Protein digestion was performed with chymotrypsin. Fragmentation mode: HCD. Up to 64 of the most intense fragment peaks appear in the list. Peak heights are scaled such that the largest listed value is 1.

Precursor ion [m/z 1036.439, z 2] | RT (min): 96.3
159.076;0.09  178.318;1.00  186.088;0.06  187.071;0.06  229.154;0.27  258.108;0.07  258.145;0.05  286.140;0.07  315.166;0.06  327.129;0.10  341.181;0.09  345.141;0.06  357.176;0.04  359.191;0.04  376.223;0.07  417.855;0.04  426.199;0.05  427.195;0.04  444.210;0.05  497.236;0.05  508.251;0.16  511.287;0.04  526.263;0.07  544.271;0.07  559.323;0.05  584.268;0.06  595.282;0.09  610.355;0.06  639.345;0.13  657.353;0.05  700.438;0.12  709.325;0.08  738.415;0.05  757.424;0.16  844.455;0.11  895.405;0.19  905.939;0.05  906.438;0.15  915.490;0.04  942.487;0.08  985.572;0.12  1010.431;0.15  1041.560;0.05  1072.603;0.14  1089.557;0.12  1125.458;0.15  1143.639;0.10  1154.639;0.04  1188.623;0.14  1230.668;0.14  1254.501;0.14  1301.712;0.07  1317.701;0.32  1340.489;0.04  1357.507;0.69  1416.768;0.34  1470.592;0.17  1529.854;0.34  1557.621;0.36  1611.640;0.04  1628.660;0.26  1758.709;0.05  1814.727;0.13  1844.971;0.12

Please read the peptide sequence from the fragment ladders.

The precursor appears at m/z 1036.439 with charge 2+; its neutral mass is 2070.863 Da.

The y ladder begins at 19.018 (water plus a proton) and is read from the C-terminus:
y ion 508.251: +489.233 = a stretch of undetermined residues
y ion 595.282: +87.031 = S
y ion 709.325: +114.043 = N
y ion 895.405: +186.080 = W
y ion 1010.431: +115.026 = D
y ion 1125.458: +115.027 = D
y ion 1254.501: +129.043 = E
y ion 1357.507: +103.006 = C
y ion 1470.592: +113.085 = L/I
y ion 1557.621: +87.029 = S
y ion 1628.660: +71.039 = A
y ion 1814.727: +186.067 = tentatively W, or A + D, or E + G, order unknown
Last y ion to whole peptide (MH+): 257.14 = tentatively E + K, or R + T, order unknown

b-ion ladder, read starting at the N-terminus, from a single proton (1.007):
b2 159.076: +158.069 = tentatively A + S, or G + T, order unknown
b3 258.145: +99.069 = V
b4 315.166: +57.021 = G
b5 444.210: +129.044 = E

Sequence with mass gaps: <gap 158.069>VGEASLCEDDWNS<gap 489.233>. Mass does not tell L from I, so L stands for either.

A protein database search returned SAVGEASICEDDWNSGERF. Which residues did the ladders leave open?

158.069: SA, 158.069 by calculation
489.233: GERF, 489.234 by calculation
Its calculated mass is 2070.859 Da, and the precursor gives 2070.863.

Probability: 99%
Peak labels:
* 159.076 = b2
* 258.108 = GEA internal
* 258.145 = b3
* 286.140 = VGE internal
* 315.166 = b4
* 345.141 = GEAS internal
* 357.176 = AVGE internal
* 426.199 = b5-H2O
* 444.210 = b5
* 497.236 = b6-H2O
* 508.251 = y4
* 584.268 = b7-H2O
* 595.282 = y5
* 709.325 = y6
* 895.405 = y7
* 1010.431 = y8
* 1125.458 = y9
* 1254.501 = y10
* 1340.489 = y11-NH3
* 1357.507 = y11
* 1470.592 = y12
* 1557.621 = y13
* 1611.640 = y14-NH3
* 1628.660 = y14
* 1814.727 = y16